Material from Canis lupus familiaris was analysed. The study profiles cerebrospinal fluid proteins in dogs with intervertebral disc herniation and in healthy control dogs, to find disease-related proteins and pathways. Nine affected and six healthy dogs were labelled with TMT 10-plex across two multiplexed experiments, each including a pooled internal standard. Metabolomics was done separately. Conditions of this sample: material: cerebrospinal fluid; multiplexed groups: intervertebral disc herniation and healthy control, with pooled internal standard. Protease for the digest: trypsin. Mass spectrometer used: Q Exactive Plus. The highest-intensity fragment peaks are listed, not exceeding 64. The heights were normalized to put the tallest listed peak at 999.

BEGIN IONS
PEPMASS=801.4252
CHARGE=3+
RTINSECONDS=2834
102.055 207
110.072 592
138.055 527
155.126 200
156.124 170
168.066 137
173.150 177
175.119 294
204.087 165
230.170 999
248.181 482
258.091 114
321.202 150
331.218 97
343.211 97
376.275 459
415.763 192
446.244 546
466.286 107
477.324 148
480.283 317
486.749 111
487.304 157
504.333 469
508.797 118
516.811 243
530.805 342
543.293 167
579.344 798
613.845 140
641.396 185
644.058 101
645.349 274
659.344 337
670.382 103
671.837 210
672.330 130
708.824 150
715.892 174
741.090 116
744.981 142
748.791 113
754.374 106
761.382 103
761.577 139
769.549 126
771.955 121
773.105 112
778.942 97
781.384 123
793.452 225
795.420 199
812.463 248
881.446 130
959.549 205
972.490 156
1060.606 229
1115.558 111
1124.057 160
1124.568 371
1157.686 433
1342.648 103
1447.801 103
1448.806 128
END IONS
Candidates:
1) [TMT6plex]-K[TMT6plex]NEETPC[Carbamidomethyl]IC[Carbamidomethyl]GNHQK[TMT6plex] - near certain, 99%
Modifications: a TMT 6/10/11-plex tag on the N-terminus, a TMT 6/10/11-plex tag on K1, carbamidomethylation on C7, carbamidomethylation on C9 and a TMT 6/10/11-plex tag on K14
Calculated monoisotopic mass: 2401.2451 Da
Precursor error: +3.6 ppm
Share of listed intensity explained: 44%
Bonds covered: 9 of 13
Protein: Pregnancy zone protein-like (LOC611458, A0A8P0NTM6)
Position in protein: 844-857
Taxon: Canis lupus
Neutral mass: 2401.254 Da
Order not shown by the fragments: K1-E3, P6-C7, G10-N11
Explained peaks: 230.17 [whole tag]; 110.07 [immonium H]; 504.33 [y_2]; 376.28 [y_1]; 530.81 [b_5++]; 659.34 [b_7++]; 480.28 [b_4++]; 812.46 [y_5]; 1060.61 [b_5]; 671.84 [y_9++]; 102.06 [immonium E]; 959.55 [b_4]; 795.42 [precursor-H2O+++]; 415.76 [b_3++]; 641.40 [y_3]; 715.89 [b_8++]; 543.29 [y_7++]; 487.30 [y_2-NH3]; 972.49 [y_6]; 321.20 [y_3++]; 881.45 [b_11++]; 486.75 [y_6++]; 1342.65 [y_9]